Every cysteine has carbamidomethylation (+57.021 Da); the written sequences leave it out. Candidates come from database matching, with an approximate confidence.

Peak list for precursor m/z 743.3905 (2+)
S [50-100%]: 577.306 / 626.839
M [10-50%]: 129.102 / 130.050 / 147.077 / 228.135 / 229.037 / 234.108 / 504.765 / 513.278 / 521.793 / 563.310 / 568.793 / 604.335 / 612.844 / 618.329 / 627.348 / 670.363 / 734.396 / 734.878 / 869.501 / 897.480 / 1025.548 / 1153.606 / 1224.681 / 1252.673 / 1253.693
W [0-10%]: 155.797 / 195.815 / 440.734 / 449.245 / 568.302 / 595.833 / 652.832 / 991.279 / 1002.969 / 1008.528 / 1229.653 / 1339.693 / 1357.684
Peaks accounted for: 147.077 -> y1; 234.108 -> y2; 1357.684 -> y11; 670.363 -> b5; 897.480 -> b7; 449.245 -> b7++; 1025.548 -> b8; 513.278 -> b8++; 1153.606 -> b9; 577.306 -> b9++; 1252.673 -> b10; 626.839 -> b10++; 1339.693 -> b11; 130.050 -> y1-NH3; 440.734 -> b7-NH3++; 1008.528 -> b8-NH3; 504.765 -> b8-NH3++; 568.302 -> b9-H2O++; 568.793 -> b9-NH3++; 618.329 -> b10-NH3++; 1224.681 -> a10; 734.878 -> p-NH3++; 228.135 -> internal NI
Possible identities:
1. KQQRENIQQVSQ [0.99]
Modifications: none
Precursor error: -2.1 ppm
Cleavages seen: 7 of 11
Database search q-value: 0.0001
Taxon: Homo sapiens

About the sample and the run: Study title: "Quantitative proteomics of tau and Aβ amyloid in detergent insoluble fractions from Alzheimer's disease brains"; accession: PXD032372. The sample was prepared from Homo sapiens. Recorded for this sample: material: frontal cortex; clinical group: Alzheimer's disease. Proteins were proteolysed with Lys-N. The measurements used Orbitrap Eclipse as the mass spectrometer and HCD for fragmentation.